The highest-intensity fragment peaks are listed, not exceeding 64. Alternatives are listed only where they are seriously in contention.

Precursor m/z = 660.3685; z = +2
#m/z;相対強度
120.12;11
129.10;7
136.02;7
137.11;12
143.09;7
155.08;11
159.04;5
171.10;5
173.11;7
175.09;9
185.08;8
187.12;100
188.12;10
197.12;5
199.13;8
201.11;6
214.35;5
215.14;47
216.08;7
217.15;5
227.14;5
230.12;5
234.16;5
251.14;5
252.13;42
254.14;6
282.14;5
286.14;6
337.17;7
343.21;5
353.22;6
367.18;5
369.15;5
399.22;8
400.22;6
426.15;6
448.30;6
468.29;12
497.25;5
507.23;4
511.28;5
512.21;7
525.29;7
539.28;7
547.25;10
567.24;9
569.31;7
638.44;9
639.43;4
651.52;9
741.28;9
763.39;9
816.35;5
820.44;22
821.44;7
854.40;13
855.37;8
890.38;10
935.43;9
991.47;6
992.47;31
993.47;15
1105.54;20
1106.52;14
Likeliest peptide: TLLGDGPVVTDPK(+8)
Match confidence: 99%
Formula: C52[13C]6H98N12[15N]2O20; Theoretical neutral mass: 1318.7224 Da; Error: +0.1 ppm; Explained intensity: 56%; Backbone bonds with an ion: 9 of 12; Protein: Rho GDP-dissociation inhibitor 2 (ARHGDIB, P52566); Position in protein: 51-63; Organism: Homo sapiens
Peak identities:
| m/z | ion |
|---|---|
| 137.11 | y1-18 |
| 155.08 | y1 |
| 187.12 | a2 |
| 197.12 | b2-18 |
| 215.14 | b2 |
| 234.16 | y2-18 |
| 252.13 | y2 |
| 468.29 | y4 |
| 539.28 | b6-18 |
| 567.24 | y5 |
| 651.52 | precursor-18^2 |
| 763.39 | y7 |
| 820.44 | y8 |
| 821.44 | y8 isotope |
| 935.43 | y9 |
| 992.47 | y10 |
| 993.47 | y10 isotope |
| 1105.54 | y11 |
| 1106.52 | y11 isotope |

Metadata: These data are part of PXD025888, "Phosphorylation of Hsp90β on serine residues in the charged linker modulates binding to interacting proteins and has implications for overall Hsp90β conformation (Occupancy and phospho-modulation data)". The sample analysed here came from Homo sapiens. Measured on Orbitrap Fusion. Fragment tolerance: 0.5 m/z.